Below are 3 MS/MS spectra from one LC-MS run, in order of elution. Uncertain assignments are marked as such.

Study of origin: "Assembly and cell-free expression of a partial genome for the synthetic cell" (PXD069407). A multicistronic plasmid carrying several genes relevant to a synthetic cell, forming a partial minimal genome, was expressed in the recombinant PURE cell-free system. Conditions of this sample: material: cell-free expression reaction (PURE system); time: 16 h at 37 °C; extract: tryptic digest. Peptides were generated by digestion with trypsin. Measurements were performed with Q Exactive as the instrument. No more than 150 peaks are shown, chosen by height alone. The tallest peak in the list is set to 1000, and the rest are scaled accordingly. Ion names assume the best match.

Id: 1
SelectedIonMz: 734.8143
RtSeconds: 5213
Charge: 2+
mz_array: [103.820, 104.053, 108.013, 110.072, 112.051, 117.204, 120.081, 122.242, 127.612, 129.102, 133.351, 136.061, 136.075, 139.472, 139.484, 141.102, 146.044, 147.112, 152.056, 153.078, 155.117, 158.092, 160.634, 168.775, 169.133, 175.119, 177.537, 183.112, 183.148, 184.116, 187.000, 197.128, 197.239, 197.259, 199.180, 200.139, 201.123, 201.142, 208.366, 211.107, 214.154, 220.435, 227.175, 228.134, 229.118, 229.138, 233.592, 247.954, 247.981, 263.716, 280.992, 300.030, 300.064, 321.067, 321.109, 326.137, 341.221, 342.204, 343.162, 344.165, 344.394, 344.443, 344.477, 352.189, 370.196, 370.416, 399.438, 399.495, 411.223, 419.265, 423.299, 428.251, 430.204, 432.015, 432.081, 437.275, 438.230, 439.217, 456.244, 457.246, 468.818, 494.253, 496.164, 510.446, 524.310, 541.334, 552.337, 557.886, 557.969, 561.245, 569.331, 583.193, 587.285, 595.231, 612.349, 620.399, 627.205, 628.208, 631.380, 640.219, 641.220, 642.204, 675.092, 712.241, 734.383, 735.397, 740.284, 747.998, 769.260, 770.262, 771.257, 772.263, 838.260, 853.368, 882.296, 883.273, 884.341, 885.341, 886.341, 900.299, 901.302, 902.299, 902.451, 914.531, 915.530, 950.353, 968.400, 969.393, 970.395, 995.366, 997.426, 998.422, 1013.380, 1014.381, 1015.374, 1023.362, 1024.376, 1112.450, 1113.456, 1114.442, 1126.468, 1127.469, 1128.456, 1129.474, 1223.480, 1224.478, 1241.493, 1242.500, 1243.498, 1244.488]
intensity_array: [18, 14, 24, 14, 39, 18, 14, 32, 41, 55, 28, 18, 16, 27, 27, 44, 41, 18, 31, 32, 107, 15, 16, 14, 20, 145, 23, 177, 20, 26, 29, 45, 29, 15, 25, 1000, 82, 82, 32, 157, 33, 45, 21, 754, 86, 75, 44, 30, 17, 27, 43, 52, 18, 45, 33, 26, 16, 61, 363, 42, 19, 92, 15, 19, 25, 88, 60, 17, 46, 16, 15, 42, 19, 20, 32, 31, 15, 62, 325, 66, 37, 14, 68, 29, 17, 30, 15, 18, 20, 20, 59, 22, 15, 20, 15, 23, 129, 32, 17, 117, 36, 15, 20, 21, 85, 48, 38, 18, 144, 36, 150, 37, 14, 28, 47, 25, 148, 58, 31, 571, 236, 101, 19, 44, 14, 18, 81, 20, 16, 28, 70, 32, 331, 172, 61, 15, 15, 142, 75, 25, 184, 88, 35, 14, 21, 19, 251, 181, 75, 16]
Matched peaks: 104.053 [immonium M], 158.092 [y1-NH3], 175.119 [y1], 199.180 [int. LI-CO], 200.139 [a2], 201.123 [int. LD-CO], 201.142 [a2 13C], 211.107 [b2-NH3], 227.175 [int. LI], 228.134 [b2], 229.118 [int. LD], 229.138 [b2 13C], 326.137 [b3-NH3], 342.204 [int. LDL], 343.162 [b3], 344.165 [b3 13C], 428.251 [a4], 438.230 [b4-H2O], 439.217 [b4-NH3], 456.244 [b4], 457.246 [b4 13C], 541.334 [a5], 569.331 [b5], 712.241 [y3], 769.260 [y4], 770.262 [y4 13C], 882.296 [y5-H2O], 883.273 [y5-NH3], 900.299 [y5], 901.302 [y5 13C], 902.299 [y5 13C2], 995.366 [y6-H2O], 1013.380 [y6], 1014.381 [y6 13C], 1126.468 [y7], 1127.469 [y7 13C], 1223.480 [y8-H2O], 1224.478 [y8-H2O 13C], 1241.493 [y8], 1242.500 [y8 13C], 1243.498 [y8 13C2]
Interpretation: NLDLIMGC(gsh)ER
Chance of being right: 0.85
Modifications: glutathionylation on C8; Mass error: -1.1 ppm; Measured neutral mass: 1467.614 Da; Residues whose order the peaks leave open: N1-L2, C8-E9

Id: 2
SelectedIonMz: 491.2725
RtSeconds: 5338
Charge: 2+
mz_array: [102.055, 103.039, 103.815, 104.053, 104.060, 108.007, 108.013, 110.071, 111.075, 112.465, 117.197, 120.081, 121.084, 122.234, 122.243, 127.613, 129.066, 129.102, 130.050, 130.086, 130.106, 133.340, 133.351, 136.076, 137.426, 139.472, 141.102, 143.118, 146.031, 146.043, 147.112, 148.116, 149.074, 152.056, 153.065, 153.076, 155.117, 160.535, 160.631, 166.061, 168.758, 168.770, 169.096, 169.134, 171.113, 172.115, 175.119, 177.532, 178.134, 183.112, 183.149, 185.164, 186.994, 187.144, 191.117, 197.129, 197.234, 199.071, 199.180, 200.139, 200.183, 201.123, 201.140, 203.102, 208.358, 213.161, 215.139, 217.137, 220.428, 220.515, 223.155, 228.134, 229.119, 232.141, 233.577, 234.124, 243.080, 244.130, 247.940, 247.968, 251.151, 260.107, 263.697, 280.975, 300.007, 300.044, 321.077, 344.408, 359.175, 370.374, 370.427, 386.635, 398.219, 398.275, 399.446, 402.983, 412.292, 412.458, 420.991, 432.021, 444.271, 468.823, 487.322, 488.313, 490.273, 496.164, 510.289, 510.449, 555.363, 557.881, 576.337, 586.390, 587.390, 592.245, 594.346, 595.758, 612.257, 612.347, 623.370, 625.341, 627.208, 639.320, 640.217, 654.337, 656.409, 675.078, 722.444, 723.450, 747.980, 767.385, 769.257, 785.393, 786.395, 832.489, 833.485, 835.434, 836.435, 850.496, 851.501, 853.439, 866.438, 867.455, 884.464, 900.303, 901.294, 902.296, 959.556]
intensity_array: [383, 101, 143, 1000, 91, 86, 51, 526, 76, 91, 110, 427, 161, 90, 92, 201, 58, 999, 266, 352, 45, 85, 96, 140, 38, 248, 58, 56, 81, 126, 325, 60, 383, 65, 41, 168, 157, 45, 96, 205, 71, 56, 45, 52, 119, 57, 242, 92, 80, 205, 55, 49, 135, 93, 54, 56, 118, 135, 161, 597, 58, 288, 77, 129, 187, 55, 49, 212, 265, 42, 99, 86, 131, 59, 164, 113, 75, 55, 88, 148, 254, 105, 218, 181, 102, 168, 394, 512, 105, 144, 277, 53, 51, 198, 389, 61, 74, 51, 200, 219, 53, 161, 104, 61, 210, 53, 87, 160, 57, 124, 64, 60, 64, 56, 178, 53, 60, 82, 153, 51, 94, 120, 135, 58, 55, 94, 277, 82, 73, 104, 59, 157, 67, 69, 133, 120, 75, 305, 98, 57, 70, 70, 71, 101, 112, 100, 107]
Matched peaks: 104.053 [immonium M], 129.102 [y1-H2O], 130.086 [y1-NH3], 130.106 [y1-H2O 13C], 147.112 [y1], 148.116 [y1 13C], 243.080 [b2-NH3], 260.107 [b2], 359.175 [b3], 510.289 [y4], 623.370 [y5], 722.444 [y6], 723.450 [y6 13C], 832.489 [y7-H2O], 833.485 [y7-NH3], 835.434 [b7], 836.435 [b7 13C], 850.496 [y7], 851.501 [y7 13C]
Interpretation: MQVILLDK with a sodium ion in place of a proton (+21.982 Da) (unlocalised)
Chance of being right: 0.65
Measured neutral mass: 980.530 Da

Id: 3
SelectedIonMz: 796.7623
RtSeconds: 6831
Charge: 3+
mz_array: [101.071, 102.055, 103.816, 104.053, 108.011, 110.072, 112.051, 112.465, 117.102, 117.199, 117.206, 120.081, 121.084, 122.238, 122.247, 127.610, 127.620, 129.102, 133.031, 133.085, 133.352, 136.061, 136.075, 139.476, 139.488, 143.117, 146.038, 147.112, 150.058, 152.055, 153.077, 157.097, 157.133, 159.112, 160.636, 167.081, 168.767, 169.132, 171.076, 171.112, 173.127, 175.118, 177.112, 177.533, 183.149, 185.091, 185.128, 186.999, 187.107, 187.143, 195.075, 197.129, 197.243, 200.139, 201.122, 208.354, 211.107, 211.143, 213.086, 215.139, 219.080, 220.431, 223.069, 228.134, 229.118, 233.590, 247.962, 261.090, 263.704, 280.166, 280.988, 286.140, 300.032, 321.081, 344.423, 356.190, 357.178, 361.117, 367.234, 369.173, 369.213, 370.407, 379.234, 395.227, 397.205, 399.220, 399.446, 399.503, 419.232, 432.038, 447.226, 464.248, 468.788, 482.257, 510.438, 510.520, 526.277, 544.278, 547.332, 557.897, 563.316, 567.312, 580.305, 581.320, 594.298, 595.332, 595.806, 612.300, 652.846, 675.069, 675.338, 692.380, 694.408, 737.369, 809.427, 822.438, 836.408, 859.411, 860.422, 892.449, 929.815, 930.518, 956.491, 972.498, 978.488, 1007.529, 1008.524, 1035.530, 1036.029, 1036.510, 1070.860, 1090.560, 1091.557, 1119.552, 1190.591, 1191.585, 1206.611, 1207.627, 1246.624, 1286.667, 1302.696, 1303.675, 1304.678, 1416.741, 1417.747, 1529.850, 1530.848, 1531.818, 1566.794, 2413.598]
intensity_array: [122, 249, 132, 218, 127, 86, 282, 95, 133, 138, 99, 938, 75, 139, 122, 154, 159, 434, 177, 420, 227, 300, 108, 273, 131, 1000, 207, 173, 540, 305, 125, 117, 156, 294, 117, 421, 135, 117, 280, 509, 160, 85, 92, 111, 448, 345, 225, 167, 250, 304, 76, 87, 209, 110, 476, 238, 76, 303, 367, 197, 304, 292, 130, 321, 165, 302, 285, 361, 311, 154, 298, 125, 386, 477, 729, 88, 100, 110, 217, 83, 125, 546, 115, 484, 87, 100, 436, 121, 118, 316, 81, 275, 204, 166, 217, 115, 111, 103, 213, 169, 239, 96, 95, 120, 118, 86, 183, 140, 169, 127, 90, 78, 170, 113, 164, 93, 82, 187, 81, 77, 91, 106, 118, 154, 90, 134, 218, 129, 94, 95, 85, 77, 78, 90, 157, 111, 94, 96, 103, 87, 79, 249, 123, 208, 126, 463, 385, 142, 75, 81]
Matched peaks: 101.071 [immonium Q], 102.055 [immonium E], 104.053 [immonium M], 110.072 [immonium H], 150.058 [y1], 200.139 [a2], 211.107 [b2-NH3], 228.134 [b2], 261.090 [y2-H2O], 356.190 [b3], 595.806 [b11++], 675.338 [y6], 737.369 [b6], 859.411 [y8], 860.422 [y8 13C], 972.498 [y9], 1091.557 [a10], 1119.552 [b10], 1190.591 [b11], 1191.585 [b11 13C], 1286.667 [b12-NH3], 1303.675 [b12], 1304.678 [b12 13C], 1416.741 [b13], 1417.747 [b13 13C], 1529.850 [b14], 1530.848 [b14 13C]
Interpretation: VQQMIHPGVEALLLPSPISVEM
Chance of being right: 0.85
Modifications: none; Mass error: +2.4 ppm; Measured neutral mass: 2387.265 Da; Residues whose order the peaks leave open: V1-Q2, M4-H6, P7-E10, P15-S16, P17-E21